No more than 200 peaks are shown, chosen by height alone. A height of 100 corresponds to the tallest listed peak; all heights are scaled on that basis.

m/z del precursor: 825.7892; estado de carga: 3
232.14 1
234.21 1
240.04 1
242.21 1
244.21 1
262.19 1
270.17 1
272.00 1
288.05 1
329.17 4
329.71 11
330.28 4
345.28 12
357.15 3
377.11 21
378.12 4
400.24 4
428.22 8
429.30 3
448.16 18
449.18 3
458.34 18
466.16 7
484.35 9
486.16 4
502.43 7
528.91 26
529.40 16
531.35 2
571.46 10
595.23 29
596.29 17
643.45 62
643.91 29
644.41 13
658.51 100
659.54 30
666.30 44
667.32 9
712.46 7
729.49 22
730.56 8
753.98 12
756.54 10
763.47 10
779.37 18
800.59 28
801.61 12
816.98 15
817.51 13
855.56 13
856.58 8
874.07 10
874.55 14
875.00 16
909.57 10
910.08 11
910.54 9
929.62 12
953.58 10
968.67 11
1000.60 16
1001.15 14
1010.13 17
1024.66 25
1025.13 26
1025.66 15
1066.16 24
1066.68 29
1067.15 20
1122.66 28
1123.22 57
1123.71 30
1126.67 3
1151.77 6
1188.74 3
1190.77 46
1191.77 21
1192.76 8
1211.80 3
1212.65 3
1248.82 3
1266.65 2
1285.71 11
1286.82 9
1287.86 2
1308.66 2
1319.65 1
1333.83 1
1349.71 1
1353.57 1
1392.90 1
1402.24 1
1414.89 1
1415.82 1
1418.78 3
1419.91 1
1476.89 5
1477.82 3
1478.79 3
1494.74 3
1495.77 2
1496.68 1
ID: AAWVPRPLAVEPMQEAASLLLGR (almost certain, 99%)
Formula: C112H183N31O30S
Calculated mass: 2474.3468 Da
Intensity explained: 47%
Cleavages seen: 14 of 22
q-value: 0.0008
What each peak is: [(658.51, "y6"), (643.45, "y12 2+"), (1190.77, "b11"), (659.54, "y6 isotope"), (595.23, "y11 2+"), (1122.66, "b21 2+"), (800.59, "y8"), (1024.66, "y19 2+"), (1066.16, "b20 2+"), (729.49, "y7"), (1191.77, "b11 isotope"), (458.34, "y4"), (529.40, "y10 2+"), (1000.60, "b19-H2O 2+"), (801.61, "y8 isotope"), (929.62, "y9"), (345.28, "y3"), (1285.71, "y12"), (571.46, "y5"), (874.07, "b16 2+"), (909.57, "b17 2+"), (1286.82, "y12 isotope"), (428.22, "b4"), (730.56, "y7 isotope"), (712.46, "y7-NH3"), (329.17, "b3"), (1188.74, "y11"), (429.30, "b4 isotope"), (1418.78, "b13"), (531.35, "b10 2+"), (1414.89, "y13"), (1415.82, "y13 isotope"), (1419.91, "b13 isotope")]

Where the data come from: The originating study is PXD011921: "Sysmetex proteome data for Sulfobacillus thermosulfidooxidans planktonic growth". Sample details: organism: Sulfobacillus thermosulfidooxidans; strain: DSM 9293; genome: GCF_900176145.1; material: planktonic cells. Proteins were cut into peptides with trypsin. Recorded on LTQ Orbitrap Elite. MS2 resolution: low (0.5 m/z tolerance).